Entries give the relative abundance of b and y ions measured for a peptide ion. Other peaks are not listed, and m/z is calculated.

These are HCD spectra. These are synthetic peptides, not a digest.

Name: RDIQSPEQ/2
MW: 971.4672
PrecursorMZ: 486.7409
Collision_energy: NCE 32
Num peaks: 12
147.076 68 y1+
257.143 5 b4++
272.135 8 b2+
276.119 3 y2+
300.659 3 b5++
373.172 30 y3+
385.219 12 b3+
460.204 12 y4+
513.278 46 b4+
600.310 100 b5+
697.363 3 b6+
826.405 86 b7+

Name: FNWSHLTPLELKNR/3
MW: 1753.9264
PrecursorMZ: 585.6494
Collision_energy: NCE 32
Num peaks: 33
175.119 17 y1+
209.132 2 y3++
262.119 58 b2+
265.674 23 y4++
289.162 19 y2+
330.195 5 y5++
336.648 4 b5++
386.737 6 y6++
417.257 45 y3+
435.264 77 y7++
443.714 5 b7++
448.198 8 b3+
485.788 16 y8++
492.240 13 b8++
530.341 65 y4+
542.330 9 y9++
610.859 50 y10++
613.304 3 b10++
654.375 48 y11++
659.383 84 y5+
672.289 10 b5+
747.415 38 y12++
772.468 27 y6+
785.373 14 b6+
804.436 29 y13++
869.520 100 y7+
886.421 26 b7+
970.568 51 y8+
1083.652 25 y9+
1096.557 5 b9+
1220.711 2 y10+
1225.600 5 b10+
1307.743 2 y11+

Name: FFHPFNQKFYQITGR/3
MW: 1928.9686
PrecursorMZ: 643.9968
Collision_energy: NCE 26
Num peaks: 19
232.140 2 y2+
295.144 2 b2+
333.188 4 y3+
432.203 44 b3+
446.272 7 y4+
506.782 2 y8++
574.331 11 y5+
597.298 7 b9++
627.833 4 y10++
678.830 2 b10++
701.367 7 y11++
737.394 20 y6+
749.894 100 y12++
790.367 2 b6+
818.423 13 y13++
884.462 18 y7+
918.426 4 b7+
1012.557 2 y8+
1046.521 2 b8+

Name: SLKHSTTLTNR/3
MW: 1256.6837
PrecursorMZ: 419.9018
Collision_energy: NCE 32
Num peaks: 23
175.119 18 y1+
195.608 1 y3++
201.123 8 b2+
233.642 6 b4++
252.150 2 y4++
277.158 4 b5++
289.162 15 y2+
327.682 1 b6++
329.218 1 b3+
353.198 3 y6++
390.210 100 y3+
465.244 17 y8++
466.277 6 b4+
503.294 66 y4+
529.291 8 y9++
553.309 5 b5+
585.833 2 y10++
604.341 51 y5+
654.357 2 b6+
705.389 15 y6+
755.405 4 b7+
792.421 25 y7+
929.480 5 y8+

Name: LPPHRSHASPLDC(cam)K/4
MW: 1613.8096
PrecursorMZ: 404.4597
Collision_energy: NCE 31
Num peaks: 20
147.113 12 y1+
211.144 16 b2+
275.821 1 b7+++
307.143 100 y2+
316.657 31 y5++
413.228 10 b7++
422.170 37 y3+
436.547 5 y11+++
448.746 6 b8++
468.898 36 y12+++
492.262 14 b9++
501.249 48 y13+++
535.254 18 y4+
540.789 13 b10++
585.788 4 y10++
632.307 43 y5+
654.317 18 y11++
702.844 37 y12++
719.339 11 y6+
790.376 6 y7+

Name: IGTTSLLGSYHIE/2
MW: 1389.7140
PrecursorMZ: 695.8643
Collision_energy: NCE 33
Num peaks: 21
148.060 9 y1+
171.113 39 b2+
261.145 14 y2+
272.160 22 b3+
373.208 4 b4+
398.203 82 y3+
409.706 2 y7++
460.240 11 b5+
561.267 17 y4+
573.324 7 b6+
622.338 3 b12++
648.299 16 y5+
686.408 2 b7+
705.320 100 y6+
818.404 72 y7+
931.488 29 y8+
1018.520 39 y9+
1119.568 18 y10+
1130.584 6 b11+
1220.616 6 y11+
1277.637 22 y12+

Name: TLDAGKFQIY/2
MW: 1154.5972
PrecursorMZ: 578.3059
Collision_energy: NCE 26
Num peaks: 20
182.081 44 y1+
215.139 79 b2+
295.165 20 y2+
330.166 31 b3+
401.203 8 b4+
423.224 3 y3+
431.227 21 b8++
458.225 2 b5+
487.769 8 b9++
527.782 2 y9++
570.292 3 y4+
586.320 3 b6+
698.387 3 y5+
733.388 4 b7+
755.409 20 y6+
826.446 21 y7+
861.446 40 b8+
941.473 100 y8+
974.531 21 b9+
1054.557 2 y9+

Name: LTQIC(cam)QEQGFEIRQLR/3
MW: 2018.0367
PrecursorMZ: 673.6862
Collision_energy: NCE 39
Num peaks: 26
175.119 37 y1+
215.139 11 b2+
288.203 6 y2+
343.198 5 b3+
343.227 9 y5++
407.748 2 y6++
416.262 12 y3+
456.282 1 b4+
481.283 2 y7++
509.793 17 y8++
572.363 2 y4+
573.823 30 y9++
638.344 26 y10++
685.447 8 y5+
702.373 29 y11++
744.371 1 b6+
782.388 100 y12++
814.489 1 y6+
838.930 57 y13++
902.960 20 y14++
953.484 9 y15++
961.558 1 y7+
1018.579 4 y8+
1146.638 2 y9+
1275.680 2 y10+
1563.770 1 y12+

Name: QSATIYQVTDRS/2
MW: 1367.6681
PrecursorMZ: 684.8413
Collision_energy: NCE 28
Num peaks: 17
216.098 15 b2+
262.151 9 y2+
287.135 9 b3+
377.178 6 y3+
388.183 8 b4+
434.712 3 y7++
478.226 25 y4+
491.254 2 y8++
501.267 18 b5+
577.294 26 y5+
632.320 3 b11++
705.353 35 y6+
868.416 100 y7+
981.500 29 y8+
1082.548 24 y9+
1153.585 21 y10+
1240.617 7 y11+

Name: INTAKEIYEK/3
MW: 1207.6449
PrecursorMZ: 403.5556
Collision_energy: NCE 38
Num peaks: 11
147.113 100 y1+
228.134 7 b2+
276.155 22 y2+
329.182 8 b3+
405.224 6 y6++
439.219 35 y3+
552.303 10 y4+
657.357 6 b6+
681.345 16 y5+
809.440 9 y6+
880.477 4 y7+

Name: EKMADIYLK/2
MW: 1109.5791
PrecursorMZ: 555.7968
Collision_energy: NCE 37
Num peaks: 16
147.113 100 y1+
258.145 19 b2+
260.197 89 y2+
389.185 27 b3+
423.260 92 y3+
426.202 3 b7++
460.222 3 b4+
491.276 9 y8++
536.344 53 y4+
575.249 6 b5+
651.371 31 y5+
688.333 6 b6+
722.408 72 y6+
851.397 3 b7+
853.449 97 y7+
981.544 2 y8+

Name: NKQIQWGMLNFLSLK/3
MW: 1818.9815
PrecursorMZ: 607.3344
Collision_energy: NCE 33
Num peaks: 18
147.113 33 y1+
243.145 16 b2+
260.197 18 y2+
347.229 52 y3+
371.204 32 b3+
428.227 15 b7++
460.313 20 y4+
484.288 33 b4+
607.381 100 y5+
612.346 41 b5+
721.424 84 y6+
798.426 9 b6+
834.508 74 y7+
855.447 34 b7+
965.549 25 y8+
986.488 18 b8+
1022.570 56 y9+
1208.650 28 y10+